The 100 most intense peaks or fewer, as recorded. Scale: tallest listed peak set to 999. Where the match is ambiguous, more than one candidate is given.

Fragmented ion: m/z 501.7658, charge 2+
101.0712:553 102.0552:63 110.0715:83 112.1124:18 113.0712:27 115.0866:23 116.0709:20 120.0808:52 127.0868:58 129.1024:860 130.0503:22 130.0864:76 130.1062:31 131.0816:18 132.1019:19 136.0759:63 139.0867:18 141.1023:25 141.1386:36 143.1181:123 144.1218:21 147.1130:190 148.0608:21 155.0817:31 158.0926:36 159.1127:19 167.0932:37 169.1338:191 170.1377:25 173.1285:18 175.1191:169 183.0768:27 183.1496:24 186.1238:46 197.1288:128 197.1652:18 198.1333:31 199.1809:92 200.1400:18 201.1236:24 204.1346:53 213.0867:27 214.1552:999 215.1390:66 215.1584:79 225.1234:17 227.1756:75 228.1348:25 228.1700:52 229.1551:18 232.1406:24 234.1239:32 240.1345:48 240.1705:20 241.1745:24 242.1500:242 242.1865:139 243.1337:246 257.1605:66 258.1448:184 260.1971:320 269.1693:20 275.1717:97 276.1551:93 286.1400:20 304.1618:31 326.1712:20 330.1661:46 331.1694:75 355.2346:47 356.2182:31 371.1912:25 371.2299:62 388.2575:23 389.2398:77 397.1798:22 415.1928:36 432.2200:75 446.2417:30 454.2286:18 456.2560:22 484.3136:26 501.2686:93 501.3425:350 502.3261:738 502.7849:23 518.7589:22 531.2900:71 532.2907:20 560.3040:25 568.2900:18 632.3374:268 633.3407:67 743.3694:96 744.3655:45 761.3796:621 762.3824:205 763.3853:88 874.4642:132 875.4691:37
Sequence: (+57.02)-ALETVQER (80%); or another sequence or form (20%)
Fragment ions:
y1	175.1191
y2	304.1618
y3	432.2200
y4	531.2900
y5	632.3374
y6	761.3796
y7	874.4642
b2	242.1500
b3	371.1912
y1-NH3	158.0926
y3-NH3	415.1928
y6-H2O	743.3694
b4-H2O	454.2286
a1	101.0712
a2	214.1552
int TV-CO	173.1285
int VQ-CO	200.1400
int TV	201.1236
int LE-CO	215.1390
int LE-H2O	225.1234
int VQ	228.1348
int LE	243.1337
int ETV	330.1661
immonium E	102.0552
a2 isotope	215.1584
y4 isotope	532.2907
y5 isotope	633.3407
y6 isotope	762.3824
y6 2nd isotope	763.3853
y7 isotope	875.4691

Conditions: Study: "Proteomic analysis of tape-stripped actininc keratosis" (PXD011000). Sample organism: Homo sapiens. Conditions of this sample: material: skin stratum corneum (tape strip); clinical group: actinic keratosis lesion. Cleaved with trypsin. Instrument and fragmentation method: Q Exactive, HCD.